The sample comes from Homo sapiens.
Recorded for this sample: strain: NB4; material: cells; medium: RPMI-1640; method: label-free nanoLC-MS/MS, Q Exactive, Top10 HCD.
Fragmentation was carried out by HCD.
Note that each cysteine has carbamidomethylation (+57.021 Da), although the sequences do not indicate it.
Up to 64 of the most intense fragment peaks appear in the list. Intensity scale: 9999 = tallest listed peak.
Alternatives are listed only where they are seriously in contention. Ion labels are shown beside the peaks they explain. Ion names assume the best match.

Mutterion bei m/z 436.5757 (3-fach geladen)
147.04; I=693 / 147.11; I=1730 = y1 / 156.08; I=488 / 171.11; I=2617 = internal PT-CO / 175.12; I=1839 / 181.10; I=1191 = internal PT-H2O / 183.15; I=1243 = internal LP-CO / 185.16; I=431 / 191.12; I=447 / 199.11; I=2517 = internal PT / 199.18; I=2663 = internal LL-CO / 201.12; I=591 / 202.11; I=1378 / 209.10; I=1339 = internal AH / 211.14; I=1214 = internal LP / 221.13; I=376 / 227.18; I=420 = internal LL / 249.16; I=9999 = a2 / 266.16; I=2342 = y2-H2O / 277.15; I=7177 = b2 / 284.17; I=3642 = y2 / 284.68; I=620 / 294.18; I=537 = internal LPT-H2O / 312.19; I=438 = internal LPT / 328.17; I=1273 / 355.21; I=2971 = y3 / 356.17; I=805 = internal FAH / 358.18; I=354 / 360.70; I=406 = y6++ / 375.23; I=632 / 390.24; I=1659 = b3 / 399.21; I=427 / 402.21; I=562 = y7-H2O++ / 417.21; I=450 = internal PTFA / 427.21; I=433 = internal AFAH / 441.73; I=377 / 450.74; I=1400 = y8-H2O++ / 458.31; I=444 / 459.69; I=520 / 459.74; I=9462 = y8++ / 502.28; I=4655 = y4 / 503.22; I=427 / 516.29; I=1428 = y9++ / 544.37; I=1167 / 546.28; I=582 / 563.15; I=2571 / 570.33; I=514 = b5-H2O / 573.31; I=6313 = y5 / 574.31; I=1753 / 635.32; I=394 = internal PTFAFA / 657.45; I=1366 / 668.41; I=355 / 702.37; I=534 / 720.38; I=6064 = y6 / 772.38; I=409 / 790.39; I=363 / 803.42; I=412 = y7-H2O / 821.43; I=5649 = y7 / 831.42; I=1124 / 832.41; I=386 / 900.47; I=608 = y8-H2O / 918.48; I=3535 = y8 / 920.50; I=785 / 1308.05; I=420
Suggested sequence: YLLPTFAFAHK (very high)
Mods: none
Molecular formula: C66H94N14O14
Precursor mass error: -1.6 ppm
Explained intensity: 79%
Cleavages seen: 9 of 10
Protein: Pseudouridylate synthase 1 homolog (PUS1, Q9Y606)
Position in protein: 203-213
Taxon: Homo sapiens
Residues the ladder does not order: Y1-L2